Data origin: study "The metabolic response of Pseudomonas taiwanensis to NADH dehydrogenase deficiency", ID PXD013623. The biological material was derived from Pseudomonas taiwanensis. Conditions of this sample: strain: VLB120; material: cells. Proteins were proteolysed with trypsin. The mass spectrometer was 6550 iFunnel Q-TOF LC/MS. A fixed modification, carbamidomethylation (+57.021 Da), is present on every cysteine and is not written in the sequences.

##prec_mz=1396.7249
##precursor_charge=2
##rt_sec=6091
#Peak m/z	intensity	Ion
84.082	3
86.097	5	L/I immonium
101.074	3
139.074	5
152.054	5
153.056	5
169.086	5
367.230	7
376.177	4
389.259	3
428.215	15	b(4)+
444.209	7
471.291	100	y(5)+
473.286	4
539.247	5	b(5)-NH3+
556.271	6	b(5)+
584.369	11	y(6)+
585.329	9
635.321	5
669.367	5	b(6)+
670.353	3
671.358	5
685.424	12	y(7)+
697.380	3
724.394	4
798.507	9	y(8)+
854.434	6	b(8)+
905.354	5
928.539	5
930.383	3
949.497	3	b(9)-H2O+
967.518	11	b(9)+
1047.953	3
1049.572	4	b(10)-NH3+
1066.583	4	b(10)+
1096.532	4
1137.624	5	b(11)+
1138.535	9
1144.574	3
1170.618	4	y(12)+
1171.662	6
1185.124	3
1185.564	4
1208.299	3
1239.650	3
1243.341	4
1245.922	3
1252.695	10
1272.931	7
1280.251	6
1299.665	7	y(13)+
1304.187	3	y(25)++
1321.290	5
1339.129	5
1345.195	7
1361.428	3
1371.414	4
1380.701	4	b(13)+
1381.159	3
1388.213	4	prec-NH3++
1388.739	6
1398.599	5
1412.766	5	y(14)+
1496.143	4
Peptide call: NALEQLGQIVADQLEN(deam)GAEITLPGIGK
Probability: 0.75
Close rivals: another sequence or form [0.25]